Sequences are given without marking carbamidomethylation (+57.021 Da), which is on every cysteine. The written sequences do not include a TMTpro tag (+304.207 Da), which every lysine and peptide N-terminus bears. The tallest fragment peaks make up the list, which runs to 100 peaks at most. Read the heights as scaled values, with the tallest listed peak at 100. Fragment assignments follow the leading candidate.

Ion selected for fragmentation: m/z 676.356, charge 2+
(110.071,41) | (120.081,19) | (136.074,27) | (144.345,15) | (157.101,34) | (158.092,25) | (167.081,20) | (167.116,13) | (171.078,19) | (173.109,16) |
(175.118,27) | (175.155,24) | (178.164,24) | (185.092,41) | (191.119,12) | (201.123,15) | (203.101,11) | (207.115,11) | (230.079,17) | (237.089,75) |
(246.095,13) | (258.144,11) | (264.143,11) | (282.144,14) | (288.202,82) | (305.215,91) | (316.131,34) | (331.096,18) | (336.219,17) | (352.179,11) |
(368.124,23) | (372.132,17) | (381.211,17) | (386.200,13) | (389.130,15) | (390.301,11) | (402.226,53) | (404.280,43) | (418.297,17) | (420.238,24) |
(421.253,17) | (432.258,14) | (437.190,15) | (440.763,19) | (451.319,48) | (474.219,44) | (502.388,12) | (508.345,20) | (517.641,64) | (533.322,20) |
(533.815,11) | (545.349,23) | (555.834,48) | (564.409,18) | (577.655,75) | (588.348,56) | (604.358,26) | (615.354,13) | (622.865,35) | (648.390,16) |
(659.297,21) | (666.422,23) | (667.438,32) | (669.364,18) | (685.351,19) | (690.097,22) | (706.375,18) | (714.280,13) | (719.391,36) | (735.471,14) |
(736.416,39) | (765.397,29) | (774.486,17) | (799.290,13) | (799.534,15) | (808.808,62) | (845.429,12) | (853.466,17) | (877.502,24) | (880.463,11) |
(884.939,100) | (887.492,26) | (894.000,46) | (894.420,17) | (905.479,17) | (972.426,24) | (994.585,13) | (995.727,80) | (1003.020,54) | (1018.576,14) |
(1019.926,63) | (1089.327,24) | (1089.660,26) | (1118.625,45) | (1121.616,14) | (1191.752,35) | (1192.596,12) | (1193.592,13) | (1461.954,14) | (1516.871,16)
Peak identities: 237.09 [y2]; 404.28 [b1]; 533.32 [b2]; 604.36 [b3]; 719.39 [b4]; 905.48 [b6]; 1018.58 [b7]; 316.13 [y3-H2O]; 305.22 [whole tag]
Likeliest peptide: VEADVSLPSM (80%)
Observed mass: 1350.697 Da

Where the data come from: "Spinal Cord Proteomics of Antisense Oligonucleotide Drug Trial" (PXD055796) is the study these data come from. The material is from Homo sapiens. Experimental condition: run type: fraction series; material: spinal cord tissue; extract: high-pH reversed-phase peptide fraction; fraction: 58. Protein cleavage by trypsin. Run on Orbitrap Astral, fragmented with HCD.